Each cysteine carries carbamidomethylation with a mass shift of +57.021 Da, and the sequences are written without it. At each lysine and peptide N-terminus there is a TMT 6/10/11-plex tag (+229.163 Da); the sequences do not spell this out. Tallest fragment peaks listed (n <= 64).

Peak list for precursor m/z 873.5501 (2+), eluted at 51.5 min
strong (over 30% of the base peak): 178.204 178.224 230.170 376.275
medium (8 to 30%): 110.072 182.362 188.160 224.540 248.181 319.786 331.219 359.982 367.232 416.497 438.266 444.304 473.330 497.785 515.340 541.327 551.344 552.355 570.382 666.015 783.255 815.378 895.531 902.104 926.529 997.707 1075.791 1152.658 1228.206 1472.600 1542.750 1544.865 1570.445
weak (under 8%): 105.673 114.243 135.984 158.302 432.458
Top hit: TLAPSPVAPLPPK (99%)
Elemental formula: C77[13C]8H142N16[15N]2O20
Precursor mass error: -0.0 ppm
Backbone bonds with an ion: 7 of 12
Taxon: Mus musculus
Observed mass: 1745.086 Da
Peak labels: whole tag 230.17, b1 331.22, y1 376.28, b2 444.30, y2 473.33, b3 515.34, y3 570.38, b7 895.53

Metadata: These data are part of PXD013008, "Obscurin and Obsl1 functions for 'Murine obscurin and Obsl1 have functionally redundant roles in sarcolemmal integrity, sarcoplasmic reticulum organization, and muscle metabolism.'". The material is from Mus musculus. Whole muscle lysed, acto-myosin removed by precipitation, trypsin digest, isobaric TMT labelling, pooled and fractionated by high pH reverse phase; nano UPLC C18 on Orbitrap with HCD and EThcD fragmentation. The sample: run type: fraction series; material: soleus muscle. The digestion used trypsin. Measured on LTQ Orbitrap Elite (HCD).